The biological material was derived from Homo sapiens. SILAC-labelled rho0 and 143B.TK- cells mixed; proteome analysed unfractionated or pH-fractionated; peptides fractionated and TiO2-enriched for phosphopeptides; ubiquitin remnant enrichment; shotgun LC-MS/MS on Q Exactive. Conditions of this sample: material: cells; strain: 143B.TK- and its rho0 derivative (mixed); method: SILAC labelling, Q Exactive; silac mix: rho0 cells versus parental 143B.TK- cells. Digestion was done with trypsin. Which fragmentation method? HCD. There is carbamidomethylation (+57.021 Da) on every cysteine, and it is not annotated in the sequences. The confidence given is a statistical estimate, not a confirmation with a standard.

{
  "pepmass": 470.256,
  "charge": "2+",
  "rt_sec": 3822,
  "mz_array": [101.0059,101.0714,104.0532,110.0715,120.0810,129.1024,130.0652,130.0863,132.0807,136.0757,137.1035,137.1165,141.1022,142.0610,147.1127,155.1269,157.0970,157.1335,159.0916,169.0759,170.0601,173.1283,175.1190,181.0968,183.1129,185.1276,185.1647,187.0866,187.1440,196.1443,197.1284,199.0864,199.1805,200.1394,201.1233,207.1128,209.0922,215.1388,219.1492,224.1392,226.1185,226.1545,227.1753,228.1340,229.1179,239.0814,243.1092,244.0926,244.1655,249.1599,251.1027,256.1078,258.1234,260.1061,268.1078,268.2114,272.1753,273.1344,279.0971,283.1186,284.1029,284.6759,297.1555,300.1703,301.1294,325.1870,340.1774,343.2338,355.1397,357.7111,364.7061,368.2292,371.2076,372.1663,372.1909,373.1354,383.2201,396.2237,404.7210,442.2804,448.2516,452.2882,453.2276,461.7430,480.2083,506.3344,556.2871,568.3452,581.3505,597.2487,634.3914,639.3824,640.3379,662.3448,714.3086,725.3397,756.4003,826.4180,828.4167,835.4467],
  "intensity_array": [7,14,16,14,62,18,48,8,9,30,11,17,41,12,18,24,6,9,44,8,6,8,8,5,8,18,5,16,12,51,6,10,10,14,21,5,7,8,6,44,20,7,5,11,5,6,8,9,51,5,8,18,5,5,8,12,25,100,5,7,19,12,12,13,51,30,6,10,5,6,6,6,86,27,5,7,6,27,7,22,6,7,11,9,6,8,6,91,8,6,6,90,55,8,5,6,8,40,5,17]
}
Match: NWAPQVPK
Confidence: 0.95
Molecular formula: C44H66N12O11 | Calculated mass: 938.4974 Da | Share of listed intensity explained: 37% | Protein: Up-regulator of cell proliferation (URGCP, Q8TCY9) | Species: Homo sapiens | Observed mass: 938.497 Da
Ions assigned:
mz,ion
101.0714,immonium Q
129.1024,y1-H2O+
130.0863,y1-NH3+
147.1127,y1+
159.0916,immonium W
226.1545,y2-H2O+
244.1655,y2+
273.1344,a2+
283.1186,b2-H2O+
284.1029,b2-NH3+
284.6759,y5++
297.1555,internal APQ
301.1294,b2+
325.1870,internal PQV
343.2338,y3+
355.1397,b3-NH3+
372.1663,b3+
396.2237,internal APQV
404.7210,y7-NH3++
461.7430,prec-NH3++
568.3452,y5+
639.3824,y6+